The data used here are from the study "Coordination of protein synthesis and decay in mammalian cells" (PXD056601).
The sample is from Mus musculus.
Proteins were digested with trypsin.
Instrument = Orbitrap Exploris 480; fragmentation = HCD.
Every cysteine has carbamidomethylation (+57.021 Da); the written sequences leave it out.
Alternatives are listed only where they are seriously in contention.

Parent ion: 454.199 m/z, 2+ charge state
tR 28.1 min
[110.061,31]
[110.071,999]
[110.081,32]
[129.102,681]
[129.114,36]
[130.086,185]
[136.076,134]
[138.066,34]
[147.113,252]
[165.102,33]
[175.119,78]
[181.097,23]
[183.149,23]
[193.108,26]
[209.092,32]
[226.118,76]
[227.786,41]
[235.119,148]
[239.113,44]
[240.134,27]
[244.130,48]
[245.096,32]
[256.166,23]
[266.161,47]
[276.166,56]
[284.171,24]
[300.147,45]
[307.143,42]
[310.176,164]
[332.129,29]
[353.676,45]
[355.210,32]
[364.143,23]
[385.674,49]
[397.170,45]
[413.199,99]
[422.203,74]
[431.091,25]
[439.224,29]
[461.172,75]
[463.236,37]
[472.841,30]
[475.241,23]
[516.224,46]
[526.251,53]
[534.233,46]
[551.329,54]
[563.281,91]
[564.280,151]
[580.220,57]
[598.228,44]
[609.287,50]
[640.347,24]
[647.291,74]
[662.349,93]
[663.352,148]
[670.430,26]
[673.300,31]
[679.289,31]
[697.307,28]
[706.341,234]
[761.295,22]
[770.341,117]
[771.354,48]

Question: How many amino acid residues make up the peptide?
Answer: 7 residues in total.

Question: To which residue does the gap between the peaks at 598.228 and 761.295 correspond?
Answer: Delta = 163.067; match: tyrosine (Y) (residue mass 163.063).

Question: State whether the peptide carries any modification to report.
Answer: Yes. Modification(s): oxidation on M3.

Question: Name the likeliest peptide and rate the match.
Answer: HPM(ox)SEYK 0.90

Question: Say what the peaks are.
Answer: imm H (110.07), y_1-H2O (129.10), y_1-NH3 (130.09), imm Y (136.08), y_1 (147.11), b_2 (235.12), int PM(ox) (245.10), y_2 (310.18), int PM(ox)S (332.13), y_6-CH4SO^2+ (353.68), b_3-H2O (364.14), y_6^2+ (385.67), precursor-CH4SO^2+ (422.20), y_3 (439.22), int PM(ox)SE (461.17), y_4 (526.25), b_5-CH4SO (534.23), b_5-H2O (580.22), b_5 (598.23), y_5-CH4SO (609.29), y_6-CH4SO (706.34), b_6 (761.30), y_6 (770.34)

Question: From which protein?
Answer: Procollagen galactosyltransferase 1 (Colgalt1, Q8K297), residues 527 to 533.

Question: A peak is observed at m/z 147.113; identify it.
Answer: The peak at m/z 147.113 is the ion y_1, which here means the last residue (K), charge 1+.

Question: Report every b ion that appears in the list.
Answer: b2, b5 and b6.

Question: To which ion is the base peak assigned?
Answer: m/z 110.071 is imm H: the immonium ion of histidine.